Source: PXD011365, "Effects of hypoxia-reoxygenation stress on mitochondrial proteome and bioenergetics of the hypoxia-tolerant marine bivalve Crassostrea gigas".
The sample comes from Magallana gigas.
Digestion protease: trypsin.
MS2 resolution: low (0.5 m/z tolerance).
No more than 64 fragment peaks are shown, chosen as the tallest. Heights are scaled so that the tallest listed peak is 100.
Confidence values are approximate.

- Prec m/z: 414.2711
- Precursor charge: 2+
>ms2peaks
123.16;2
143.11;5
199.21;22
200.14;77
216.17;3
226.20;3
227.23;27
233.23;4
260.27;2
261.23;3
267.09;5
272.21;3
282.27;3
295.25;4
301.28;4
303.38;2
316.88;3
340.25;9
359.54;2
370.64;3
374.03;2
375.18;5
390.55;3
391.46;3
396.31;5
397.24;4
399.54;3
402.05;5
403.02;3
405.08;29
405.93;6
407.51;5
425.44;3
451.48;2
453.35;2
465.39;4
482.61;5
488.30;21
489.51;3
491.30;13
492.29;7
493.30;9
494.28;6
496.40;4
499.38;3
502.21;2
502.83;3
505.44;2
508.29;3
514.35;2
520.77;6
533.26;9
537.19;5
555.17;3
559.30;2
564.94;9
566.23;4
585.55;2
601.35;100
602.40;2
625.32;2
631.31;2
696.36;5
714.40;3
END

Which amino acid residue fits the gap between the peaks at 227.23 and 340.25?
The peaks are 113.02 apart, matching leucine or isoleucine (L/I) with residue mass 113.08.

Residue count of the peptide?
7 amino acid residues.

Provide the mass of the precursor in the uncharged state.
Multiplying (m/z − 1.00728) by 2 gives a neutral mass of 826.528 Da.

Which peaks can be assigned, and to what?
a2 199.21, b2 227.23, y2 261.23, b3 340.25, y3 375.18, parent-H2O(2+) 405.08, b4 453.35, y4 488.30, y5 601.35, y5 M+1 602.40, y6 714.40

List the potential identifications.
LLIINNK
Posterior probability: 90%

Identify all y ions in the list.
y2, y3, y4, y5 and y6.

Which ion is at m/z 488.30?
What appears at m/z 488.30 is y4, namely the last 4 residues (INNK), charge 1+.

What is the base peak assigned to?
Assignment for m/z 601.35: y5, i.e. the last 5 residues (IINNK), charge 1+.

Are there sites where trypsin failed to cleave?
None were missed.